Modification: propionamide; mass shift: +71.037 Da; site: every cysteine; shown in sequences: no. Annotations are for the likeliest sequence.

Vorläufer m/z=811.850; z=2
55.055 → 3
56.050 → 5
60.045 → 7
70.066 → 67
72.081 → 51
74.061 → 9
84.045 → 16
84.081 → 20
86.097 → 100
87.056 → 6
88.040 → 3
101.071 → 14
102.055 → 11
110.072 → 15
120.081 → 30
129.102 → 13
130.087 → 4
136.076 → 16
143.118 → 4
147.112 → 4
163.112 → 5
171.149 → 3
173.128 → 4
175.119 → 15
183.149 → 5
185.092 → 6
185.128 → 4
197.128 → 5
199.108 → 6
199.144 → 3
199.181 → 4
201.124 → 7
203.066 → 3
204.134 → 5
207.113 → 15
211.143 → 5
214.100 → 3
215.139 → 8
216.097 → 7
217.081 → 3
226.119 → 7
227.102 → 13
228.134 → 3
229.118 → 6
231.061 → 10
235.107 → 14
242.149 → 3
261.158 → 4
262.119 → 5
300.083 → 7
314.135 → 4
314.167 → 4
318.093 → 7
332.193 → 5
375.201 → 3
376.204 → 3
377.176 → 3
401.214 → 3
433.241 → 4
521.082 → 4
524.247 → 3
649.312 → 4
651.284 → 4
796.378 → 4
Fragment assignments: 175.119: y1; 377.176: y3; 524.247: y4; 651.284: y10^2; 235.107: b2; 207.113: a2; 314.135: int SPE; 60.045: Imm-S; 70.066: Imm-P; 72.081: Imm-V; 84.045: Imm-E-H2O; 88.040: Imm-D; 102.055: Imm-E; 120.081: Imm-F; 136.076: Imm-Y
Call: YASPEMCFVFSDR [high]
PTMs: only the fixed ones; Formula: C72H103N17O22S2; Explained intensity: 40%; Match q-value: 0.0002; Protein's organism: Homo sapiens; Stretches of unproven order: Y1-A2, P4-V9, S11-D12

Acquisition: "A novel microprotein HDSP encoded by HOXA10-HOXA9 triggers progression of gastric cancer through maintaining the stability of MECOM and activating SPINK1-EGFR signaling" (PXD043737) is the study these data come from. This sample is of Homo sapiens origin. Proteins were separated by SDS-PAGE, and the band at the HDSP molecular weight or the anti-Flag immunoprecipitates were digested in-gel with trypsin. Analysis was nano-LC-MS/MS on a Q Exactive with a Mascot search against UniProt human. For digestion, trypsin was used. The mass spectrometer used was Q Exactive HF, with HCD as the fragmentation method.